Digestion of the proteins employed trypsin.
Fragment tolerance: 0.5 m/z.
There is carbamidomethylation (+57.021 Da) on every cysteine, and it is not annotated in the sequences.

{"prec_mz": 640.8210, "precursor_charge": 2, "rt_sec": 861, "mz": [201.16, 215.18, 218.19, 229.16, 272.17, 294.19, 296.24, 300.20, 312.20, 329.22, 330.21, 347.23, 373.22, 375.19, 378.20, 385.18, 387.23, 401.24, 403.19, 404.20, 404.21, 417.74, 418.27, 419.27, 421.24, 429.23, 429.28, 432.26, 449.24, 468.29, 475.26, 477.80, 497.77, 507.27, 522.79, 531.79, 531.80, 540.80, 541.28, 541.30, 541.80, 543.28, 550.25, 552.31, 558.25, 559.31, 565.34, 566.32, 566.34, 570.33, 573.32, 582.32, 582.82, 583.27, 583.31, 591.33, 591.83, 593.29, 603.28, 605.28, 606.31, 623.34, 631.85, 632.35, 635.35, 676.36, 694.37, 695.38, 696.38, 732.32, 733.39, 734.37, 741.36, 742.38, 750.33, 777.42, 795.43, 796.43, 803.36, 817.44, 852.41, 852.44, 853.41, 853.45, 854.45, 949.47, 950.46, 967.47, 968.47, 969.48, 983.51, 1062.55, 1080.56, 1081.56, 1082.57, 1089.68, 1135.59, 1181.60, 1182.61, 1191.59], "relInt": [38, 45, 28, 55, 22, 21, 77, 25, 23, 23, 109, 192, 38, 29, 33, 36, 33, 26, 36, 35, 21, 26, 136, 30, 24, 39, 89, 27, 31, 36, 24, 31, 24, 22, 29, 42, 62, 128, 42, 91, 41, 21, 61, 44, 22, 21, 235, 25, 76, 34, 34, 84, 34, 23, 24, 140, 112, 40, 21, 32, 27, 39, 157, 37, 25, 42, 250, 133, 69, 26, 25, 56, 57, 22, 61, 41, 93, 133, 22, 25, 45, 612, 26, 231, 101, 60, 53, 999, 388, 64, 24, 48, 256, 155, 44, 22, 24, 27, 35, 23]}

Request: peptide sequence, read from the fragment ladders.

Converting the precursor at m/z 640.8210 (2+) to neutral mass gives 1279.627 Da.

From the C-terminus, the y series, with water plus one proton (19.018) as its origin:
y2 218.19: +199.17 = a gap that could be A + K/Q
y3 347.23: +129.04 = E
y4 418.27: +71.04 = A
y5 565.34: +147.07 = F
y6 694.37: +129.03 = E
y7 795.43: +101.06 = T
y8 852.44: +57.01 = G
y9 967.47: +115.03 = D
y10 1080.56: +113.09 = L/I
y11 1181.60: +101.04 = T
From the end of the y ladder to the whole peptide (MH+): 99.03 = V

These steps get as far as VTLDGTEFAE[199.17], leaving the gaps open. L is written for L/I.

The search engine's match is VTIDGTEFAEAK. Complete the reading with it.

199.17 = AK (calculated 199.132)
Total: 1279.630 Da calculated, 1279.627 Da from the precursor.

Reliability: near certain
Ions assigned:
218.19	y2
347.23	y3
418.27	y4
565.34	y5
694.37	y6
795.43	y7
852.44	y8
967.47	y9
1080.56	y10
540.80	y10 2+
1181.60	y11
591.33	y11 2+
429.28	b4
329.22	y3-H2O
330.21	y3-NH3
676.36	y6-H2O
777.42	y7-H2O
949.47	y9-H2O
1062.55	y10-H2O
582.32	y11-H2O 2+
296.24	b3-H2O
468.29	b5-H2O
631.85	p-H2O 2+
419.27	y4 13C
566.32	y5 13C
695.38	y6 13C
853.41	y8 13C
968.47	y9 13C
1081.56	y10 13C